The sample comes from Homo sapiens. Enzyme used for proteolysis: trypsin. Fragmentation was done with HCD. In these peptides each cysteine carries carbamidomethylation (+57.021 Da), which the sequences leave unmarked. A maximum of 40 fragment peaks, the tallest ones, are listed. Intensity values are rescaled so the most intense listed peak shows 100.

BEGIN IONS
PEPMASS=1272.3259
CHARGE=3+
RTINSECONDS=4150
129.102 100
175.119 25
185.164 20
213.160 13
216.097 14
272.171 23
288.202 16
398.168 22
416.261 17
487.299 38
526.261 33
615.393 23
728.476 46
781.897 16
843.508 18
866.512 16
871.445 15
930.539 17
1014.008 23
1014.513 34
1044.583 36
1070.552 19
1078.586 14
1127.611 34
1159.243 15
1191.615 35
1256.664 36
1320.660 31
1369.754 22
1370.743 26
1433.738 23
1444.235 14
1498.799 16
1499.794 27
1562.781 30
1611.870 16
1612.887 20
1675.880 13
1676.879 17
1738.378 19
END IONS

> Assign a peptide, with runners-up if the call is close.
IVKPNGEKPDEFESGISQALLELEM[Oxidation]NSDLKAQLR
Probability: 0.99

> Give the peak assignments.
- 175.119: y1
- 185.164: a2
- 213.160: b2
- 216.097: int(SQ)
- 288.202: y2
- 398.168: int(PNGE)
- 416.261: y3
- 487.299: y4
- 526.261: int(PNGEK)
- 615.393: y5
- 728.476: y6
- 781.897: y13²⁺
- 843.508: y7
- 866.512: b8
- 930.539: y8
- 1014.008: b19²⁺
- 1014.513: b19²⁺ iso1
- 1044.583: y9
- 1070.552: b20²⁺
- 1078.586: b10
- 1127.611: y10-CH4SO
- 1191.615: y10
- 1256.664: y11-CH4SO
- 1320.660: y11
- 1433.738: y12
- 1562.781: y13
- 1611.870: y14-CH4SO
- 1612.887: y14-CH4SO iso1
- 1675.880: y14
- 1676.879: y14 iso1

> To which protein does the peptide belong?
Small ribosomal subunit protein eS7 (RPS7, P62081), residues 8 to 41.

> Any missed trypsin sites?
1, C-terminal to K30.

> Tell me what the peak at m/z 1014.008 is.
Peak m/z 1014.008 -> b19²⁺: the first 19 residues (IVKPNGEKPDEFESGISQA), charge 2+.